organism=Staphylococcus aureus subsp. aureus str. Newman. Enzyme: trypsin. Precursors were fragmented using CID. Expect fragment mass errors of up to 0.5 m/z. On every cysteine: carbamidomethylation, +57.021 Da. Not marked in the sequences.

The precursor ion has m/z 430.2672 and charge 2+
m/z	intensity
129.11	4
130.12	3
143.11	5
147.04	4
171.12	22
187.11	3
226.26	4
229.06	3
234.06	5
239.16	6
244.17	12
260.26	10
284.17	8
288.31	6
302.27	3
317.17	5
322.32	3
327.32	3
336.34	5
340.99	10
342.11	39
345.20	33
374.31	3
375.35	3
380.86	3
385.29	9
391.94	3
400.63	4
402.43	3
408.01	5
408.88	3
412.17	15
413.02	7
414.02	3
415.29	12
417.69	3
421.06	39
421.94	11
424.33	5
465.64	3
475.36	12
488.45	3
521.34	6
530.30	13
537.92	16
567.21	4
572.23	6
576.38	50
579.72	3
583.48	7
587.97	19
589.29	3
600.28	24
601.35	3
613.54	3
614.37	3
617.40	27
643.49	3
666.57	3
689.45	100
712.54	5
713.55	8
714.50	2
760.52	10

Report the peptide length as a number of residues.
Length: 8 residues.

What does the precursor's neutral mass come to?
M = (m/z − 1.00728) × 2 = 858.520 Da.

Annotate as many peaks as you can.
mz,ion
374.31,y3 +QVK
475.36,y4 +T
576.38,y5 +T
689.45,y6 +I
345.20,y6++
760.52,y7 +A
171.12,b2 +VA
284.17,b3 +I
385.29,b4 +T
713.55,b7 +TQV
129.11,y1-H2O
143.11,a2
421.06,prec-H2O++
714.50,b7 iso1

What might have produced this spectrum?
VAITTQVK (high)

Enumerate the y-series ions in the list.
y3, y4, y5, y6 and y7.

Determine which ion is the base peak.
The peak at m/z 689.45 is y6: the last 6 residues (ITTQVK), charge 1+.

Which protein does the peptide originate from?
Molybdenum cofactor biosynthesis protein B (moaB, P65406), residues 59 to 66.

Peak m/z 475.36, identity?
The ion y4 gives the peak at m/z 475.36; it corresponds to the last 4 residues (TQVK), charge 1+.